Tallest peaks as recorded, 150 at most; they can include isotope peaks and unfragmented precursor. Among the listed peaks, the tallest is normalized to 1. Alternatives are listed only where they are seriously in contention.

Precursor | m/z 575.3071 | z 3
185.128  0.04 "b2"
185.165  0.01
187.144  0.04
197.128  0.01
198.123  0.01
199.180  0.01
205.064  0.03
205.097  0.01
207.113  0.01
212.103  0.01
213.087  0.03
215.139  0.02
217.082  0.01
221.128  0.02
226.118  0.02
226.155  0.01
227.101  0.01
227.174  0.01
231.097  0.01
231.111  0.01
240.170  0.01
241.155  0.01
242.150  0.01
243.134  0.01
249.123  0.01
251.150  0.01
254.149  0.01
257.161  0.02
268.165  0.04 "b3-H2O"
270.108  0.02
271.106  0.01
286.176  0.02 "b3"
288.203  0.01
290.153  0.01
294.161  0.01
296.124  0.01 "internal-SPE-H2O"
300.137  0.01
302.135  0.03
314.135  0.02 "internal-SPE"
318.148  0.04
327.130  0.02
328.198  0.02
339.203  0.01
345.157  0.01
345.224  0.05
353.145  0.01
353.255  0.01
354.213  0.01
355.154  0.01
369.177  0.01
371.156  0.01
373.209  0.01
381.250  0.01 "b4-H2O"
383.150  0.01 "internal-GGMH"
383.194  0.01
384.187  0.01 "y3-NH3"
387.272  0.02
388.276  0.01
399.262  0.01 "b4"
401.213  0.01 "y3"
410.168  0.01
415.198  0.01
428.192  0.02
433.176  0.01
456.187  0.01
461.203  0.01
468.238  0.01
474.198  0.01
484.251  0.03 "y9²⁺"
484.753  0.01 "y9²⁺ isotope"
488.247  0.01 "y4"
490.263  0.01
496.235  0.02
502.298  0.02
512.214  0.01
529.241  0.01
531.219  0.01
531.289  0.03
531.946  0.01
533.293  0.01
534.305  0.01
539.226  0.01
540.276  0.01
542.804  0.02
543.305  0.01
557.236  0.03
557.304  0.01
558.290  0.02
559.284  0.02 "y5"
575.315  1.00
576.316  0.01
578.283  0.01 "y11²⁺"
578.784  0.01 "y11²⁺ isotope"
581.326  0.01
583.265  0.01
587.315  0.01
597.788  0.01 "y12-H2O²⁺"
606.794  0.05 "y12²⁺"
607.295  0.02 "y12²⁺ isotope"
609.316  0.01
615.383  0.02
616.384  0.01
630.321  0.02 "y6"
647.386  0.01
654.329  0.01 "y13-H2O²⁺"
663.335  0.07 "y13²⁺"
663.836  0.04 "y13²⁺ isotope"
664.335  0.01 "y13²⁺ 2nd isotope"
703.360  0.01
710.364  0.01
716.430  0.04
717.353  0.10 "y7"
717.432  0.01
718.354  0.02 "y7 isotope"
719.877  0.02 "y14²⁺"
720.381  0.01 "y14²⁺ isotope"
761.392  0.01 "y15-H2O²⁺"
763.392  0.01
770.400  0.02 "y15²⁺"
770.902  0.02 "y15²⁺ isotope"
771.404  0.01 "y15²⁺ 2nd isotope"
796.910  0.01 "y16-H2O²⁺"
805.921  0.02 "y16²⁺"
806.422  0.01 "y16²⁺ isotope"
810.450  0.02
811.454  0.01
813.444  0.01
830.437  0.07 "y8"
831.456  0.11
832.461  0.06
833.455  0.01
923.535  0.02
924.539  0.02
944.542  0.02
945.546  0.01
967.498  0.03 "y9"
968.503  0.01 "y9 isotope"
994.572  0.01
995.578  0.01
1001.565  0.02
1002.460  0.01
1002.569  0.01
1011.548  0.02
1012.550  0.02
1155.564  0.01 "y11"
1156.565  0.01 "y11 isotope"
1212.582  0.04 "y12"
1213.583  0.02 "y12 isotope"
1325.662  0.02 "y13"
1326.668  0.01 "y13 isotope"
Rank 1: IATLIGGMHLSAASPER (probable)
PTMs: none | Cleavages seen: 13 of 16 | From protein: Metallo-beta-lactamase domain-containing protein (CT0187, Q8KFY3) | Residues: 208-224 | Species: Chlorobaculum tepidum | Precursor neutral mass: 1722.899 Da | Residues whose order the peaks leave open: G7-M8, P15-R17
Another precursor seems to contribute: M(+15.99)GIDTLDVLR (2+, m/z 574.80): b2 205.064, y2 288.203, b3 318.148, y3 387.272, b4 433.176, y4 502.298, y5 615.383, y6 716.430, y7 831.456, y8 944.542, y9 1001.565

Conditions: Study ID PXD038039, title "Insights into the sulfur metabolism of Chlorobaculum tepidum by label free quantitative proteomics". Organism: Chlorobaculum tepidum TLS. Sample details: material: whole cell lysate; time: 20 hours post incubation. Proteins were cut into peptides with trypsin. Fragmentation was carried out by HCD.